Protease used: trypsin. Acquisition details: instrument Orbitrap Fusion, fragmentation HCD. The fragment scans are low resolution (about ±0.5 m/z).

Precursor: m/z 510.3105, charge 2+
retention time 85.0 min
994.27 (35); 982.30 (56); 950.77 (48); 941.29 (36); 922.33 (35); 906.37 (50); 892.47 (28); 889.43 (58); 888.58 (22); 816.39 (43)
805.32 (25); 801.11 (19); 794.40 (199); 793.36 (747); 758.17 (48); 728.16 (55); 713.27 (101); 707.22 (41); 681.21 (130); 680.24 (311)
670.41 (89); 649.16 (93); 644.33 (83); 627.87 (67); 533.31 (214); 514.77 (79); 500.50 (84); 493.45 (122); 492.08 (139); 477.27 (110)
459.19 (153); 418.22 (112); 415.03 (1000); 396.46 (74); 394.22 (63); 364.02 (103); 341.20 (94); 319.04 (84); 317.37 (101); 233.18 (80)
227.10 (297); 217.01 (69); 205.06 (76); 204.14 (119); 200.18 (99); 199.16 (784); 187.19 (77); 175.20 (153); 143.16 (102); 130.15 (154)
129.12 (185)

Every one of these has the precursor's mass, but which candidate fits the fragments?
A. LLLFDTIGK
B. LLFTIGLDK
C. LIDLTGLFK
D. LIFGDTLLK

The peptide is LLLFDTIGK (A).

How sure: 99%
Ions assigned: {"129.12": "y1-H2O", "187.19": "y2-NH3", "199.16": "a2", "204.14": "y2", "227.10": "b2", "317.37": "y3", "418.22": "y4", "533.31": "y5", "680.24": "y6", "681.21": "y6 13C", "793.36": "y7", "794.40": "y7 13C", "816.39": "b7", "888.58": "y8-H2O", "889.43": "y8-NH3", "906.37": "y8"}